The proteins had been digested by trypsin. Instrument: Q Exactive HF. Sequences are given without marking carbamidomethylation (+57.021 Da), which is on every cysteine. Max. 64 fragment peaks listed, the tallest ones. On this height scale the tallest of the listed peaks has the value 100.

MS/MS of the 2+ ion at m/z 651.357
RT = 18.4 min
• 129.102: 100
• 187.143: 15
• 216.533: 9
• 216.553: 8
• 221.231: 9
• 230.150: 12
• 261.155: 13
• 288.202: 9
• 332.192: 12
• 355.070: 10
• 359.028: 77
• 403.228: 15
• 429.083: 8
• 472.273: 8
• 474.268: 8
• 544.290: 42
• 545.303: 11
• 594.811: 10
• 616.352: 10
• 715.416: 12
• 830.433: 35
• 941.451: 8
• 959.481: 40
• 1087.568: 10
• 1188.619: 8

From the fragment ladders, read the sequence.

Precursor: m/z 651.357; charge: 2+; neutral mass: 1300.699 Da.

y ions, from the C-terminus, starting at water plus a proton (19.018):
y2 261.155: +242.137 = a gap consistent with E + L/I, or K + N
y3 332.192: +71.037 = A
y4 403.228: +71.036 = A
y5 474.268: +71.040 = A
y6 545.303: +71.035 = A
y8 715.416: +170.113 = a gap consistent with A + V, or G + L/I
y9 830.433: +115.017 = D
y10 959.481: +129.048 = E
y11 1087.568: +128.087 = K
y12 1188.619: +101.051 = T
From the last y ion to the intact peptide (MH+): 113.09 = L/I

Reading, N- to C-terminus: LTKED[gap 170.113]AAAA[gap 242.137] (unresolved stretches are given as masses). Leu and Ile weigh the same, so both are written L.

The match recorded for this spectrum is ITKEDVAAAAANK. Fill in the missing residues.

VA accounts for the 170.113 gap (calc. 170.106).
NK accounts for the 242.137 gap (calc. 242.138).
Peptide mass: 1300.699 Da (calculated).

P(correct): 0.99
Matched peaks: 129.102 [y1-H2O]; 187.143 [a2]; 230.150 [int. TK]; 261.155 [y2]; 332.192 [y3]; 403.228 [y4]; 472.273 [b4]; 474.268 [y5]; 544.290 [y11(2+)]; 545.303 [y6]; 594.811 [y12(2+)]; 715.416 [y8]; 830.433 [y9]; 959.481 [y10]; 1087.568 [y11]; 1188.619 [y12]